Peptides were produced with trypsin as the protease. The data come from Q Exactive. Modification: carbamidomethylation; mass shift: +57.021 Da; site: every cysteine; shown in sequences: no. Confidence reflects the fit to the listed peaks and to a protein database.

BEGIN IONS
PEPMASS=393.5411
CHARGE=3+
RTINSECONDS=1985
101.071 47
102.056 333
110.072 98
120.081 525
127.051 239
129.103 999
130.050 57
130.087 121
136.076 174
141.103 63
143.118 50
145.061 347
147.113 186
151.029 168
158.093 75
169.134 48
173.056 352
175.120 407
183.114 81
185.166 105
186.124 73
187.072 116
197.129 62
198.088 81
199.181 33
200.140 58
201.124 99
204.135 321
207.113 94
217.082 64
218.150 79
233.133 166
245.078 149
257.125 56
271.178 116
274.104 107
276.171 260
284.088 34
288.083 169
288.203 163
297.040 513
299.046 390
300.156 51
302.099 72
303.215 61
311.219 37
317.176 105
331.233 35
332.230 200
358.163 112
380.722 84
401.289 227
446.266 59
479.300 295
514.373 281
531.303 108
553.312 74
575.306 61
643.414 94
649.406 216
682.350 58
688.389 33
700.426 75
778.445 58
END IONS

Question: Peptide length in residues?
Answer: 11 residues long.

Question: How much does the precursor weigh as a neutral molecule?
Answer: 1177.601 Da [(m/z − 1.00728) × 3].

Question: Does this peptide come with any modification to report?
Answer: No, none to report.

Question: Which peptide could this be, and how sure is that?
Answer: IDGDEGIFKGK, probability 0.99

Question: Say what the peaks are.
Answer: {"147.113": "y1", "204.135": "y2", "332.230": "y3", "479.300": "y4", "649.406": "y6", "778.445": "y7", "129.103": "y1-H2O", "130.087": "y1-NH3", "186.124": "y2-H2O", "380.722": "y7-H2O(2+)", "201.124": "a2", "284.088": "int. GDE-H2O", "288.083": "int. DGD", "300.156": "int. EGI", "302.099": "int. GDE", "102.056": "immonium E", "120.081": "immonium F"}

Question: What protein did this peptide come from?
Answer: Acetamidase/Formamidase family protein (TPHV1_70023, A0A0B7H1Q4, Treponema phagedenis), residues 111 to 121; number of other genes with the same peptide: 1.

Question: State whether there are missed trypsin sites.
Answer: Yes; the enzyme missed 1, after K9.

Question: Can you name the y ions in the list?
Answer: y1, y2, y3, y4, y6 and y7.